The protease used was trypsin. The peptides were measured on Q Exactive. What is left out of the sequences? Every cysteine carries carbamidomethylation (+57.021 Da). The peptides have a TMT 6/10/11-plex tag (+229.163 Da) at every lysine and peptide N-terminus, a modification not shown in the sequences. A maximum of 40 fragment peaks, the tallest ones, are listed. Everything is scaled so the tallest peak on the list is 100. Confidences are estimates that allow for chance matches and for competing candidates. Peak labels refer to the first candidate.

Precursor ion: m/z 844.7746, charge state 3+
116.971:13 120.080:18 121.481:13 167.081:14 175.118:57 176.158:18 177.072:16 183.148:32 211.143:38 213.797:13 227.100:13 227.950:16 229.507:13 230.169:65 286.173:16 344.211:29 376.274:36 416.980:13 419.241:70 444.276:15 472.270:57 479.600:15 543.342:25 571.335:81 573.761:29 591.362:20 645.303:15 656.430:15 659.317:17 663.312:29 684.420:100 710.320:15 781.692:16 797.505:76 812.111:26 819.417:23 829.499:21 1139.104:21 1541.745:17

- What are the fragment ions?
  175.118: y1 | 419.241: y3 | 663.312: y5 | 573.761: y9²⁺ | 344.211: b1 | 472.270: b2 | 571.335: b3 | 684.420: b4 | 797.505: b5 | 645.303: y5-H2O | 819.417: y14-H3PO4²⁺ | 444.276: a2 | 543.342: a3 | 656.430: a4 | 812.111: prec-H3PO4³⁺ | 183.148: int(IP-CO) | 211.143: int(IP) | 230.169: intact tag

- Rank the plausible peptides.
  NQVIIPLVLS[+79.9663]PDRDEDLMR
Estimated probability: 0.99

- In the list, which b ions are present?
  b1, b2, b3, b4 and b5.

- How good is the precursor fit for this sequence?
  Expected m/z 844.7747; deviation -0.1 ppm.

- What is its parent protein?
  Mediator of RNA polymerase II transcription subunit 8 (MED8, Q96G25), residues 73 to 91.

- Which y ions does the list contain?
  y1, y3, y5 and y9.